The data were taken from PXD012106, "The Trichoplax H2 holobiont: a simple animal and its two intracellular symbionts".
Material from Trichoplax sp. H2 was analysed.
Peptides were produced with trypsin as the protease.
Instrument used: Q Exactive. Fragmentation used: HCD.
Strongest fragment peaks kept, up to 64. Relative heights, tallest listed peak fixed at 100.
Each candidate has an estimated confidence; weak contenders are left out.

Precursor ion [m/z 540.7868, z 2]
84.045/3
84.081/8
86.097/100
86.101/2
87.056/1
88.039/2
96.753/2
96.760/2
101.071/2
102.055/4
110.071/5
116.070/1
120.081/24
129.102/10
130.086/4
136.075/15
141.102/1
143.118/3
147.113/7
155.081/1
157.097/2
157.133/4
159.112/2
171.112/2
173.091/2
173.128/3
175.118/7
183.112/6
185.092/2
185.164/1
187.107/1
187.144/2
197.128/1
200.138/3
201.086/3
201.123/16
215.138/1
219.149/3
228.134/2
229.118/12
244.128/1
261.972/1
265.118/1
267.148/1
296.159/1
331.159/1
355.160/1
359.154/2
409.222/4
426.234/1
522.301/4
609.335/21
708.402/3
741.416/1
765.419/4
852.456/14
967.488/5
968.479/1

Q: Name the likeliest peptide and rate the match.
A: IDSGVSLFSR
Estimated confidence: confident

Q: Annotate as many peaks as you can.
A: 86.097 [Imm-L/I], 120.081 [Imm-F], 609.335 [y5], 201.123 [a2], 852.456 [y8], 229.118 [b2], 129.102 [internal GV-CO], 175.118 [y1], 967.488 [y9], 765.419 [y7], 409.222 [y3], 522.301 [y4], 708.402 [y6], 88.039 [Imm-D], 157.097 [internal GV], 159.112 [internal VS-CO], 359.154 [internal DSGV], 355.160 [b4-H2O], 331.159 [internal SGVS], 187.107 [internal VS], 244.128 [internal SGV]

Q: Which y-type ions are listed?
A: y1, y3, y4, y5, y6, y7, y8 and y9.

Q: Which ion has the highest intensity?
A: The ion observed at m/z 86.097 is Imm-L/I. It represents the immonium ion of leucine or isoleucine.